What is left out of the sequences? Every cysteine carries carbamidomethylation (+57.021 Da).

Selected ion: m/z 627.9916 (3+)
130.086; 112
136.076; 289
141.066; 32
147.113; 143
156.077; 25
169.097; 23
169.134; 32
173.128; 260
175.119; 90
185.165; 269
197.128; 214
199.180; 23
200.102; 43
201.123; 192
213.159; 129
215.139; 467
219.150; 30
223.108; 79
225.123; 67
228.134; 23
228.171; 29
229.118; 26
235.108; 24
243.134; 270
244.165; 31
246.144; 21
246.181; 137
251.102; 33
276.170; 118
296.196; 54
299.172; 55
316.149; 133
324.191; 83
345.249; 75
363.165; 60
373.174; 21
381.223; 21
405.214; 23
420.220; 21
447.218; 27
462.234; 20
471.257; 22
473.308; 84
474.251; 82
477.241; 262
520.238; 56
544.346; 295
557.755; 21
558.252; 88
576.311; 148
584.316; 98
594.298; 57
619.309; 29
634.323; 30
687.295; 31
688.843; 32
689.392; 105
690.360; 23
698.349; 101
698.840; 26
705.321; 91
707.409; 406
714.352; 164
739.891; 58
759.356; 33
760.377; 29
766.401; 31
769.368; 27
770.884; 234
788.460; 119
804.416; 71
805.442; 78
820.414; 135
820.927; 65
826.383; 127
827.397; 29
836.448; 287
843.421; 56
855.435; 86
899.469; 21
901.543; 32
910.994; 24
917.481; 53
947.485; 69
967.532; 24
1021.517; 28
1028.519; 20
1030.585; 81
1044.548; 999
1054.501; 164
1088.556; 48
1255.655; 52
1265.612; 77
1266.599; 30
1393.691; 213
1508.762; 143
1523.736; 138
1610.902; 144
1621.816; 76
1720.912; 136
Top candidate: ELVFKEDGQEYAQVVK (0.99)
Modifications: none
Mass error: +0.5 ppm
Bonds covered: 11 of 15
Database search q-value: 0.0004
Observed mass: 1880.953 Da
Stretches of unproven order: E1-L2, E6-Q9
Peak labels:
a2: 215.139
y6: 707.409
y5: 544.346
immonium Y: 136.076
y7: 836.448
b2: 243.134
int. LV-28: 185.165
y3^2: 173.128
y13^2: 770.884
y12: 1393.691
y1: 147.113
y13-17: 1523.736
y2: 246.181
y14^2: 820.414
int. LV: 213.159
int. FK: 276.170
y1-17: 130.086
y4: 473.308
b3-18: 324.191
y8-17^2: 474.251
y11: 1265.612
y14-18: 1621.816
y3: 345.249
y8-17: 947.485
b2-18: 225.123
int. YAQ: 363.165
int. FKED: 520.238
b7-18: 843.421
int. AQV: 299.172
int. AQ: 200.102
y12-17^2: 688.843
y2-18: 228.171
b13^2: 769.368
int. YA: 235.108
int. QV: 228.134
int. FKE: 405.214
b4-18: 471.257
int. KED: 373.174
int. YAQV: 462.234

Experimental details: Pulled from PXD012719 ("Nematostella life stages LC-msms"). Organism(s): Nematostella vectensis. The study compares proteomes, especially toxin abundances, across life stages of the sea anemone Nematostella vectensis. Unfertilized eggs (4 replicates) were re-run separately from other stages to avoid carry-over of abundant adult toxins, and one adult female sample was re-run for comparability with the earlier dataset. enzyme=trypsin. The experiment used Q Exactive as its mass spectrometer. These are deconvoluted peaks, so an ion of higher charge, the precursor included, can appear at its 1+ m/z.